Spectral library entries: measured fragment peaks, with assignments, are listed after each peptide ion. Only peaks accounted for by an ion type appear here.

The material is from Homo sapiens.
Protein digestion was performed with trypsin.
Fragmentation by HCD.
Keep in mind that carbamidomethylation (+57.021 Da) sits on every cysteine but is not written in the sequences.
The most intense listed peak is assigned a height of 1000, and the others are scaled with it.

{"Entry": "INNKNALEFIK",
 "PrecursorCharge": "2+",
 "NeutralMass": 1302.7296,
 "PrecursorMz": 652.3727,
 "mass": [120.081, 129.103, 130.087, 147.113, 200.140, 211.108, 228.134, 229.093, 233.165, 242.188, 243.144, 260.197, 261.160, 277.119, 299.172, 325.151, 390.203, 407.266, 428.216, 536.307, 538.810, 567.287, 584.318, 587.321, 595.829, 643.857, 649.391, 655.356, 720.429, 816.460, 834.473, 880.457, 962.574, 1044.547, 1059.584],
 "y": [405, 708, 424, 590, 62, 196, 485, 85, 202, 65, 189, 389, 55, 56, 71, 77, 146, 514, 140, 315, 231, 73, 54, 85, 284, 63, 255, 62, 361, 76, 1000, 80, 242, 166, 80],
 "assignment": ["Imm-F", "y_1-18", "y_1-17", "y_1", "a_2", "b_2-17", "b_2", "int. NN", "int. FI-28", "y_2-18", "int. NK", "y_2", "int. FI", "int. EF", "int. NAL", "b_3-17", "int. LEF", "y_3", "int. NALE", "y_4", "y_9^2", "b_5-17", "b_5", "y_10-17^2", "y_10^2", "precursor-17^2", "y_5", "b_6", "y_6", "y_7-18", "y_7", "b_8-17", "y_8", "b_9", "y_9-17"]}
How sure: 99%

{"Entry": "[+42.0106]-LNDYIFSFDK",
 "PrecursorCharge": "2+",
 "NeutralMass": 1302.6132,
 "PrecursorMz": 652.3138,
 "mass": [120.082, 128.108, 129.103, 130.087, 136.076, 147.113, 207.113, 235.109, 244.131, 252.135, 253.119, 262.141, 270.146, 350.137, 367.163, 385.174, 392.184, 393.141, 409.209, 496.243, 643.312, 756.397, 919.463, 1034.484, 1148.527],
 "y": [640, 823, 265, 145, 512, 258, 256, 175, 75, 285, 72, 415, 154, 294, 203, 370, 78, 153, 358, 683, 1000, 618, 370, 381, 255],
 "assignment": ["Imm-F", "a_1", "y_1-18", "y_1-17", "Imm-Y", "y_1", "int. FS-28", "int. FS", "y_2-18", "b_2-18", "b_2-17", "y_2", "b_2", "int. SFD", "b_3-18", "b_3", "y_3-17", "int. NDY", "y_3", "y_4", "y_5", "y_6", "y_7", "y_8", "y_9"]}
How sure: 99%

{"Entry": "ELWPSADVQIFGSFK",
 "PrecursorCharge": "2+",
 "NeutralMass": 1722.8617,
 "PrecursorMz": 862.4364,
 "mass": [120.081, 129.102, 130.086, 147.113, 157.097, 159.092, 167.081, 185.092, 215.139, 225.123, 243.134, 294.182, 371.156, 381.214, 411.203, 429.213, 438.235, 470.227, 526.268, 585.304, 648.335, 698.387, 741.376, 809.421, 826.445, 925.512, 1040.544, 1111.582, 1180.594, 1198.614, 1295.663],
 "y": [45, 36, 21, 33, 29, 1000, 21, 40, 126, 45, 145, 26, 88, 21, 141, 140, 83, 33, 11, 149, 296, 69, 140, 29, 83, 90, 115, 119, 19, 110, 709],
 "assignment": ["Imm-F", "y_1-18", "y_1-17", "y_1", "int. PS-28", "Imm-W", "int. PS-18", "int. PS", "a_2", "b_2-18", "b_2", "y_2", "int. PSAD", "y_3", "b_3-18", "b_3", "y_4", "int. PSADV", "b_4", "y_5", "y_12^2", "y_6", "y_13^2", "y_7-17", "y_7", "y_8", "y_9", "y_10", "y_11-18", "y_11", "y_12"]}
How sure: 99%

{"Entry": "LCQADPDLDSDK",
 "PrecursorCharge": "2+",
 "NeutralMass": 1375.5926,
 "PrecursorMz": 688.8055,
 "mass": [101.072, 129.103, 130.087, 133.043, 147.113, 185.093, 187.072, 200.104, 213.087, 244.129, 246.128, 274.123, 289.098, 315.131, 349.173, 360.133, 395.189, 402.179, 441.201, 464.200, 473.218, 475.162, 543.242, 577.282, 588.252, 623.747, 632.263, 643.254, 771.358, 789.365, 904.393, 975.429, 1085.468, 1086.463, 1103.479],
 "y": [190, 80, 46, 77, 114, 74, 38, 32, 116, 92, 198, 609, 156, 47, 169, 83, 42, 127, 42, 151, 45, 77, 118, 212, 77, 95, 123, 38, 28, 1000, 245, 392, 81, 305, 181],
 "assignment": ["Imm-Q", "y_1-18", "y_1-17", "Imm-C(cam)", "y_1", "int. DP-28", "int. AD", "int. QA", "int. DP", "y_2-18", "a_2", "b_2", "int. CQ", "int. QAD", "y_3", "int. CQA", "y_7^2", "b_3", "int. DPDL", "y_4", "b_4", "int. CQAD", "y_10-18^2", "y_5", "b_5", "y_11-17^2", "y_11^2", "int. PDLDSD", "y_7-18", "y_7", "y_8", "y_9", "y_10-18", "y_10-17", "y_10"]}
How sure: 99%

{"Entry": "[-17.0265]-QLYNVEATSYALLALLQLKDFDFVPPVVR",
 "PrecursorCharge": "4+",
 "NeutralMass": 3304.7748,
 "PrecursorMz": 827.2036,
 "mass": [120.081, 136.076, 157.134, 175.119, 185.129, 186.124, 214.119, 229.119, 235.108, 278.114, 284.184, 298.213, 343.162, 388.186, 470.310, 474.236, 502.231, 506.226, 550.336, 567.362, 573.305, 601.299, 659.861, 666.431, 713.314, 716.404, 730.343, 780.435, 801.379, 813.497, 836.977, 893.514, 902.432, 928.530, 929.038, 973.535, 985.580, 1042.119, 1042.618, 1075.597, 1077.634, 1078.139, 1190.619, 1318.714],
 "y": [324, 284, 45, 44, 87, 37, 19, 16, 19, 173, 286, 35, 18, 60, 134, 47, 141, 44, 44, 1000, 56, 286, 29, 66, 17, 20, 59, 16, 33, 80, 49, 67, 31, 59, 85, 39, 82, 38, 56, 36, 32, 57, 67, 42],
 "assignment": ["Imm-F", "Imm-Y", "int. AL-28", "y_1", "int. AL", "int. NV-28", "int. NV", "int. VE", "int. YA", "int. YN", "y_5^2", "int. ALL", "int. NVE", "b_3", "y_4", "a_4", "b_4", "int. YNVE", "y_5-17", "y_5", "a_5", "b_5", "y_11^2", "y_6", "b_6-17", "y_12^2", "b_6", "y_13^2", "b_7", "y_7", "y_14^2", "y_15^2", "b_8", "y_8", "y_16^2", "y_26^3", "y_17^2", "y_18^2", "y_18^2 iso1", "y_9", "y_19^2", "y_19^2 iso1", "y_10", "y_11"]}
How sure: 99%

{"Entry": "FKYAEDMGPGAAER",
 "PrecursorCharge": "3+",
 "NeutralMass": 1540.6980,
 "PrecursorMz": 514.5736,
 "mass": [120.081, 127.087, 136.076, 155.082, 158.092, 173.092, 175.119, 201.087, 207.113, 212.103, 219.080, 226.119, 235.107, 245.076, 247.076, 276.171, 297.157, 300.659, 304.162, 316.115, 320.163, 329.172, 358.174, 364.151, 375.199, 377.676, 426.196, 439.234, 446.236, 479.178, 486.234, 503.258, 510.271, 583.286, 600.310, 624.768, 639.316, 640.310, 657.332, 736.328, 754.341, 788.372, 924.384, 942.404],
 "y": [137, 112, 100, 120, 34, 30, 171, 39, 37, 36, 43, 44, 65, 14, 15, 92, 37, 674, 49, 32, 44, 57, 28, 31, 175, 37, 15, 54, 257, 74, 15, 1000, 26, 12, 635, 16, 56, 37, 494, 32, 190, 49, 27, 51],
 "assignment": ["Imm-F", "int. GP-28", "Imm-Y", "int. GP", "y_1-17", "int. AE-28", "y_1", "int. AE", "int. YA-28", "int. GPG", "int. DM-28", "int. PGA", "int. YA", "int. ED", "int. DM", "b_2", "int. PGAA", "y_6^2", "y_2", "int. AED", "b_5^2", "y_7^2", "y_3-17", "int. YAE", "y_3", "b_6^2", "int. PGAAE", "b_3", "y_4", "int. YAED", "y_5-17", "y_5", "b_4", "y_6-17", "y_6", "y_12-18^2", "b_5", "y_7-17", "y_7", "b_6-18", "b_6", "y_8", "b_8-18", "b_8"]}
How sure: 98%